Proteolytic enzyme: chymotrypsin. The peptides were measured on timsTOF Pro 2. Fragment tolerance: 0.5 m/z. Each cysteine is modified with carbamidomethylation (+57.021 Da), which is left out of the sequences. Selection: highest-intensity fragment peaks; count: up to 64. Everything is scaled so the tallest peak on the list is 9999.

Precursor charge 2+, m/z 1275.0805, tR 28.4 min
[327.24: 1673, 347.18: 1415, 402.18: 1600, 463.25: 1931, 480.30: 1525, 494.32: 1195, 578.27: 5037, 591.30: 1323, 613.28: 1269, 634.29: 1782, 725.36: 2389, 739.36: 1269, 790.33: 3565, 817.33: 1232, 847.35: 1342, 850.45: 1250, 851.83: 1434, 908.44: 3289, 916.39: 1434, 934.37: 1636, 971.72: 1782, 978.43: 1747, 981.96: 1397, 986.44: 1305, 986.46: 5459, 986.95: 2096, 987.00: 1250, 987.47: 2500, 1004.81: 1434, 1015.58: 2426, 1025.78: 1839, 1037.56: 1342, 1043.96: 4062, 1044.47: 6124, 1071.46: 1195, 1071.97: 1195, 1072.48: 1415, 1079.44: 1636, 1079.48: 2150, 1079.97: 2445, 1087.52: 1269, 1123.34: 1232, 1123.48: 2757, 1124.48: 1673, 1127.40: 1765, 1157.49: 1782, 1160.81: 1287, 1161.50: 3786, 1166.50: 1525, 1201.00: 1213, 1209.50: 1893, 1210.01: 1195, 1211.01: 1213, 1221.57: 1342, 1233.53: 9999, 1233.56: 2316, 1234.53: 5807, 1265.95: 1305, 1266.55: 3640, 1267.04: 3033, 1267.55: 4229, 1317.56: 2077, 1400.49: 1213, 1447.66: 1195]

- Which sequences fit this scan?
  DLYADPDGSPATLPGGKDNEETSSL
Confidence in the match: almost certain

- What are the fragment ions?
  1233.53  y12
1044.47  y21++
986.46  y20++
578.27  b5
1161.50  y23++
1266.55  p-H2O++
790.33  b7
1267.04  p-NH3++
1079.48  y10
463.25  b4
934.37  b9
916.39  b9-H2O
847.35  b8
1447.66  y14

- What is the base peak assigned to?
  mz=1233.53; ion=y12; description=the last 12 residues (PGGKDNEETSSL), charge 1+

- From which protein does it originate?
  APC membrane recruitment protein 2 (AMER2, Q8N7J2), residues 557 to 581.

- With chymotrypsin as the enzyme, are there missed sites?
  2 in total, after L2 and Y3.